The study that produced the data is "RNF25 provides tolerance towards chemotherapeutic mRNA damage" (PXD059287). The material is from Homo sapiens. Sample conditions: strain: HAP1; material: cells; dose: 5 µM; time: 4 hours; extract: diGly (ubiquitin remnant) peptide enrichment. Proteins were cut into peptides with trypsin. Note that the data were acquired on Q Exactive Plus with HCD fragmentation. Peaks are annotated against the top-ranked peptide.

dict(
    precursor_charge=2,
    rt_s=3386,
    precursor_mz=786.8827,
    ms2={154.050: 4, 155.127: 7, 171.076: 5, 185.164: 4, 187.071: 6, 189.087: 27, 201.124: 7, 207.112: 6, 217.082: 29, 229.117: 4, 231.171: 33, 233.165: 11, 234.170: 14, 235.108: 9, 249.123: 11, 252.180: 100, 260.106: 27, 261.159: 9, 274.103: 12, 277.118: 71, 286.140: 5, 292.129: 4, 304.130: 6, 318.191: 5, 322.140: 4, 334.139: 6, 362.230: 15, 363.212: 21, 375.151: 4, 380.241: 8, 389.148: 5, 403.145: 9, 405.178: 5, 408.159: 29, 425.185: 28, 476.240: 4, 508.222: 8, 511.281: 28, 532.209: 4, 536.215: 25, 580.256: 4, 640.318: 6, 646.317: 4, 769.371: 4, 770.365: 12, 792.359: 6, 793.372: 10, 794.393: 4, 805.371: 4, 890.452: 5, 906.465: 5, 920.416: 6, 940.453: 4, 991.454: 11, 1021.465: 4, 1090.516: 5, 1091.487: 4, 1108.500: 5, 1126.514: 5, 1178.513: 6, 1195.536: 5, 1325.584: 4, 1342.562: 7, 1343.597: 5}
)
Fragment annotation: 231.171 y2; 217.082 b2; 274.103 b3; 403.145 b4; 792.359 b6; 920.416 b7; 1021.465 b8; 1108.500 b9; 1195.536 b10; 532.209 b5-H2O; 1091.487 b9-NH3; 1178.513 b10-NH3; 1325.584 b11-NH3; 189.087 a2; 375.151 a4; 304.130 int. SSF-H2O; 322.140 int. SSF; 334.139 int. GEF
Possible sequences:
  SEGEFK[GG]QTSSFLV (confidence 0.99)
PTMs: a diglycine remnant of ubiquitin on K6 | Theoretical neutral mass: 1571.7468 Da | Precursor error: +2.6 ppm | Matched intensity: 23% | Bonds covered: 9 of 12 | Organism: Homo sapiens | Measured neutral mass: 1571.751 Da | Residues whose order the peaks leave open: S1-E2, F5-K6, L12-V13